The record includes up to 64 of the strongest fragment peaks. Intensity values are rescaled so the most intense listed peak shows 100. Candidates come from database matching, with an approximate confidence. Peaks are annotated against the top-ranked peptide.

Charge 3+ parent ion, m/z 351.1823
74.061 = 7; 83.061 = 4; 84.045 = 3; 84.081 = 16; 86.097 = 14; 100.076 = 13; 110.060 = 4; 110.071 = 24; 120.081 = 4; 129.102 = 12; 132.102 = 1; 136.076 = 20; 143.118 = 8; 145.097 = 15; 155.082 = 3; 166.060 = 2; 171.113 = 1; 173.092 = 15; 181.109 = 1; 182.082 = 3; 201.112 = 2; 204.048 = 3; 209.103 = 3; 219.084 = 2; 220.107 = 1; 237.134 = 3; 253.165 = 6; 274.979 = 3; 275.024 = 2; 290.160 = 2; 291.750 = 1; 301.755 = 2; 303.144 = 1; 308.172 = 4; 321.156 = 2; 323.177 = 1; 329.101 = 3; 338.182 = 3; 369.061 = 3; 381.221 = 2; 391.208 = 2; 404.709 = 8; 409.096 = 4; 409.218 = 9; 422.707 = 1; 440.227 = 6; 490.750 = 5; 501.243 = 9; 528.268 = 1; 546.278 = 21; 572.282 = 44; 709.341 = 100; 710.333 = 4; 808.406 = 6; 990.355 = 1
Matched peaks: y1 +Y (182.082), y2 +R (338.182), y3 +Y (501.243), y4 +A (572.282), y5 +H (709.341), y6 +V (808.406), y6^2 (404.709), y7^2 +A (440.227), y8^2 +T (490.750), b2 +AT (173.092), y2-NH3 (321.156), b2-H2O (155.082), a2 (145.097), internal-AV-CO (143.118), internal-AV (171.113), internal-HA-CO (181.109), internal-HA (209.103), internal-VH (237.134), internal-AVH (308.172), internal-AYR (391.208), internal-TAVH (409.218), internal-HAYR (528.268), immonium T (74.061), immonium H (110.071), immonium Y (136.076)
Peptide candidates:
- ATAVHAYRY: 99%
Mods: none
Formula: C48H70N14O13
Theoretical neutral mass: 1050.5247 Da
Error: +0.4 ppm
From protein: FK506-binding protein 15 (FKBP15, Q5T1M5)
Position in protein: 77-85
Species: Homo sapiens
Order taken from the database: none

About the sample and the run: Source species: Homo sapiens. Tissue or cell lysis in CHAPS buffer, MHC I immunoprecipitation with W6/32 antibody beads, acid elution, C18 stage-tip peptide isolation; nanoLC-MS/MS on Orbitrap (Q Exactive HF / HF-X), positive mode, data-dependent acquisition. Recorded for this sample: extract: MHC class I immunoprecipitated peptides. No protease was added before measurement.